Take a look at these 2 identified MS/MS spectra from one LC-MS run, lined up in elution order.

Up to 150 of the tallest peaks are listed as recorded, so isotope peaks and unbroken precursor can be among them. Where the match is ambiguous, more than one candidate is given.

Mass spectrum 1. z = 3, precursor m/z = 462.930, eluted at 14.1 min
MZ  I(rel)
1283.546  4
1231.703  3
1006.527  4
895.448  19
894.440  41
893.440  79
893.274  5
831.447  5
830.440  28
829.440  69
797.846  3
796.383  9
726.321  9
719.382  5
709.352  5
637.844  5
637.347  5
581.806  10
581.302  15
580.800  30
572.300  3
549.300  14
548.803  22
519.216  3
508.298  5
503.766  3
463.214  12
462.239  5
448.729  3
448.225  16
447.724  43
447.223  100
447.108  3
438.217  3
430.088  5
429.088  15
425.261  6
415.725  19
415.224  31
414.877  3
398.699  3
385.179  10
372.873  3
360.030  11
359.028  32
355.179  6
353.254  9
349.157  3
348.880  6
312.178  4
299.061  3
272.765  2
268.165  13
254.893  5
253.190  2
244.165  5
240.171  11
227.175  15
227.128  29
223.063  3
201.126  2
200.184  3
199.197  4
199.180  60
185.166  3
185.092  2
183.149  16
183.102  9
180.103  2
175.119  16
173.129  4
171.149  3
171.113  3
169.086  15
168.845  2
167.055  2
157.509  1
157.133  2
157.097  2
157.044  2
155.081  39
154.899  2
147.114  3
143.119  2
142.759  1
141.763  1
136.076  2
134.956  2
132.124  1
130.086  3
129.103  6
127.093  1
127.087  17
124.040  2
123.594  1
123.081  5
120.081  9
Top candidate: ILGPIPSHM[+15.9949]IHR
P(correct): 0.99
Source protein: Dual specificity protein kinase CLK3 (CLK3, P49761)
Protein's organism: Homo sapiens
Peaks accounted for:
mz,ion
127.087,int. GP-CO
143.119,int. LG-CO
155.081,int. GP
157.097,int. PS-CO
171.113,int. LG
175.119,y1
185.092,int. PS
199.180,a2
200.184,a2+i
227.175,b2
268.165,int. LGP
312.178,y2
355.179,y5²⁺
398.699,y6²⁺
415.224,y7-CH4SO²⁺
415.725,y7-CH4SO²⁺+i
425.261,y3
438.217,y7-H2O²⁺
447.223,y7²⁺
447.724,y7²⁺+i
448.225,y7²⁺+2i
448.729,y7²⁺+3i
503.766,y8²⁺
508.298,y4-CH4SO
548.803,y10-CH4SO²⁺
549.300,y10-CH4SO²⁺+i
572.300,y4
580.800,y10²⁺
581.302,y10²⁺+i
581.806,y10²⁺+2i
637.347,y11²⁺
637.844,y11²⁺+i
709.352,y5
796.383,y6
829.440,y7-CH4SO
830.440,y7-CH4SO+i
831.447,y7-CH4SO+2i
893.440,y7
894.440,y7+i
895.448,y7+2i
1006.527,y8

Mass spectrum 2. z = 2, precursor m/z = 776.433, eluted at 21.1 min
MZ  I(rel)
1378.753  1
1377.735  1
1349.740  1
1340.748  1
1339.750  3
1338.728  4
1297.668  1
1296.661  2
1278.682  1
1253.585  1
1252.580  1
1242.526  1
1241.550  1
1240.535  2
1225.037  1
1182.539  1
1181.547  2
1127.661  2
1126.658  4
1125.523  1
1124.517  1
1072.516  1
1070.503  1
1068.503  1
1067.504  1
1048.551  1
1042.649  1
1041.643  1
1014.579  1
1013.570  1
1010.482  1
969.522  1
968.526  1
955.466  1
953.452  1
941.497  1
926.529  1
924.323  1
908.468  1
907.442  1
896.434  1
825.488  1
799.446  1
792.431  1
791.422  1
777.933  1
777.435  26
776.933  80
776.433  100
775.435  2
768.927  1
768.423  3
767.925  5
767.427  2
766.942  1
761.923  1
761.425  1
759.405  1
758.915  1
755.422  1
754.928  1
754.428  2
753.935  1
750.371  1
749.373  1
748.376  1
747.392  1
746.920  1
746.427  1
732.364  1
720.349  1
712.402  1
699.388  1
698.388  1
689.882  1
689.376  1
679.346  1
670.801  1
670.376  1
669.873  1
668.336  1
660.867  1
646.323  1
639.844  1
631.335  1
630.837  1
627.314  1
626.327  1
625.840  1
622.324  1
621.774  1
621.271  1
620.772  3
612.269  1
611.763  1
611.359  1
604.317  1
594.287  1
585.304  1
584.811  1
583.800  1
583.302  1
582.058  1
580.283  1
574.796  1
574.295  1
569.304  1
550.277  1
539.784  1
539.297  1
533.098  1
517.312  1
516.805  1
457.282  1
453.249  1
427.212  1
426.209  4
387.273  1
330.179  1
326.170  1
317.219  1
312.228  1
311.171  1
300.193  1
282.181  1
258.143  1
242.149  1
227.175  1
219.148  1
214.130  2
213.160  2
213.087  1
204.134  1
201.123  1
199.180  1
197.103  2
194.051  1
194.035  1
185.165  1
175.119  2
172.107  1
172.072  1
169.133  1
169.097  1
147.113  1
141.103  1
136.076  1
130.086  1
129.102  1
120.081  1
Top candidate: GRPDLSTLTHSIVR
P(correct): 0.99
Source protein: HIRA-interacting protein 3 (HIRIP3, Q9BW71)
Protein's organism: Homo sapiens
Peaks accounted for:
mz,ion
175.119,y1
185.165,int. IV-CO
197.103,b2-NH3
201.123,int. LS
213.087,int. PD
213.160,int. IV
214.130,b2
282.181,int. SIV-H2O
300.193,int. SIV
326.170,int. PDL
387.273,y3
426.209,b4
427.212,b4+i
457.282,y4-NH3
539.297,b5
539.784,b10²⁺
574.295,b11-H2O²⁺
574.796,b11-H2O²⁺+i
583.302,b11²⁺
583.800,b11²⁺+i
611.359,y5
626.327,b6
630.837,b12-H2O²⁺
631.335,b12-H2O²⁺+i
639.844,b12²⁺
660.867,y12-H2O²⁺
669.873,y12²⁺
670.376,y12²⁺+i
689.376,b13²⁺
689.882,b13²⁺+i
712.402,y6
767.427,p-H2O²⁺
767.925,p-NH3²⁺
768.423,p-NH3²⁺+i
768.927,p-NH3²⁺+2i
776.433,p²⁺
776.933,p²⁺+i
777.435,p²⁺+2i
777.933,p²⁺+3i
825.488,y7
926.529,y8
941.497,b9
1013.570,y9
1014.579,y9+i
1126.658,y10
1127.661,y10+i
1278.682,b12
1338.728,y12
1377.735,b13

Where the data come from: Taxonomy: Homo sapiens. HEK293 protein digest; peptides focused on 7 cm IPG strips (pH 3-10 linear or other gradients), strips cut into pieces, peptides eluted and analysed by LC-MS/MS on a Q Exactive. Conditions of this sample: run type: fraction series; strain: HEK293; material: cells; fraction: 20. Enzyme: trypsin. Fragmented using HCD.